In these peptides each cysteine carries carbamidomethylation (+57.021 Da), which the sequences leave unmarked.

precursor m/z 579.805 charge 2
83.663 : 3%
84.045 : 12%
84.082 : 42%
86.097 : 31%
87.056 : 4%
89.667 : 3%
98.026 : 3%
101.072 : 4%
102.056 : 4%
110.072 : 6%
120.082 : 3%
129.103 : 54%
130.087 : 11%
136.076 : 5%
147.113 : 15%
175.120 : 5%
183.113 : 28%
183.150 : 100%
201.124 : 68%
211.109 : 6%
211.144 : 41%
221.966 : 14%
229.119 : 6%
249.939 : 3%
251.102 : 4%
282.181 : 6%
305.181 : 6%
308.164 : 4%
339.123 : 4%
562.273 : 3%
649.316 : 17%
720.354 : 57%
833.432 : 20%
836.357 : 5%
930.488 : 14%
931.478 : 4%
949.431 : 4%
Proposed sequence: EVPLASQEGTK
Est. probability: 0.99
Alternatives: -
Mods: none
Chemical formula: C49H83N13O19
Calculated monoisotopic mass: 1157.5928 Da
Cleavages seen: 6 of 10
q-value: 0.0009
Observed mass: 1157.595 Da
Stretches of unproven order: E1-V2, S6-E8, G9-T10
Ion assignments: 84.045 is immonium E-18; 84.082 is immonium K-17; 86.097 is immonium L/I; 101.072 is immonium Q; 102.056 is a1; 129.103 is y1-18; 130.087 is y1-17; 147.113 is y1; 183.150 is int. PL-28; 201.124 is a2; 211.109 is b2-18; 211.144 is int. PL; 229.119 is b2; 282.181 is int. PLA; 305.181 is y3; 308.164 is b3-18; 649.316 is y6; 720.354 is y7; 833.432 is y8; 930.488 is y9

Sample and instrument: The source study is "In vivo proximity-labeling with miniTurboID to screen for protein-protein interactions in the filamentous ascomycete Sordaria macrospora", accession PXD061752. organism=Sordaria macrospora. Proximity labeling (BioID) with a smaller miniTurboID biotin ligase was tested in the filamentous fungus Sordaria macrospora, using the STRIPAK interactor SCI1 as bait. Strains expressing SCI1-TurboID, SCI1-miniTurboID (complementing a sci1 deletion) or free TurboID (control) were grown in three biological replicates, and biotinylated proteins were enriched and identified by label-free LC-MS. Sample details: material: mycelium, biotin affinity-enriched proteins; medium: Biomalt maize medium. Digestion of the proteins employed trypsin. MS instrument: Q Exactive HF. The software merged each recognised isotope cluster into one peak at charge 1.